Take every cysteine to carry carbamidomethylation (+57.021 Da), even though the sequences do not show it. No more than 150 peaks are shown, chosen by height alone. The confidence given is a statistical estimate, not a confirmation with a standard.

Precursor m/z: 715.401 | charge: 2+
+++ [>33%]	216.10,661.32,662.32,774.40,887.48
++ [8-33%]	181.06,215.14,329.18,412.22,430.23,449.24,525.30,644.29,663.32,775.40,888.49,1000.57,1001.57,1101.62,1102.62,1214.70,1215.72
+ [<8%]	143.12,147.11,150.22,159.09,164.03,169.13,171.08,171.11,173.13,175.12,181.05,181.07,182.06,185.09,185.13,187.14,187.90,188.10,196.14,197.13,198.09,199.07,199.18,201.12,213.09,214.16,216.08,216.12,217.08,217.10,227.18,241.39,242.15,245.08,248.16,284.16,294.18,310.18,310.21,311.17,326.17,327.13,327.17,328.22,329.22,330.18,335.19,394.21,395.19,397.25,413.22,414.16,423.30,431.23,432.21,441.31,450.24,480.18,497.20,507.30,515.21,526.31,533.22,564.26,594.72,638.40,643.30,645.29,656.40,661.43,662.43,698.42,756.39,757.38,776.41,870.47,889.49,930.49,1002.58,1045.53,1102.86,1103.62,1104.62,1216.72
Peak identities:
  147.11 y1
  185.09 int PD-CO
  187.14 int IT-CO
  188.10 a2
  197.13 int IT-H2O
  198.09 b2-H2O
  199.07 b2-NH3
  199.18 int II-CO
  213.09 int PD
  214.16 int QI-CO
  215.14 int IT
  216.10 b2
  217.10 b2 isotope
  227.18 int II
  242.15 int QI
  248.16 y2
  310.21 int ITI-H2O
  311.17 b3-H2O
  326.17 int LPD
  327.13 int PDN
  328.22 int ITI
  329.18 b3
  330.18 b3 isotope
  335.19 y3
  412.22 b4-H2O
  413.22 b4-H2O isotope
  414.16 int PDNS
  430.23 b4
  431.23 b4 isotope
  432.21 y4-NH3
  441.31 int ITII
  449.24 y4
  450.24 y4 isotope
  515.21 int PDNST
  525.30 b5-H2O
  526.31 b5-H2O isotope
  564.26 y5
  643.30 y6-H2O
  644.29 y6-NH3
  645.29 y6-NH3 isotope
  656.40 b6
  661.32 y6
  662.32 y6 isotope
  663.32 y6 2nd isotope
  756.39 y7-H2O
  774.40 y7
  775.40 y7 isotope
  776.41 y7 2nd isotope
  870.47 y8-NH3
  887.48 y8
  888.49 y8 isotope
  889.49 y8 2nd isotope
  1000.57 y9
  1001.57 y9 isotope
  1002.58 y9 2nd isotope
  1101.62 y10
  1102.62 y10 isotope
  1103.62 y10 2nd isotope
  1104.62 y10 3rd isotope
  1214.70 y11
Likeliest peptide: SQITIILPDNSTK, probability 0.99
Modified residues: none
Calculated mass: 1428.7824 Da
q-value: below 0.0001
Protein: Threonine--tRNA ligase (thrS, Q6MML0)
Location: 4-16
Taxon: Bdellovibrio bacteriovorus
Measured neutral mass: 1428.787 Da
Stretches of unproven order: S1-Q2

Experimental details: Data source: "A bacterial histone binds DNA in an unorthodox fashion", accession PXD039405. Sample conditions: organism: Bdellovibrio bacteriovorus; material: cells; extract: whole cell extract; method: Q Exactive, HCD, 120 min gradient. The proteins underwent trypsin digestion. Peptides were fragmented with HCD.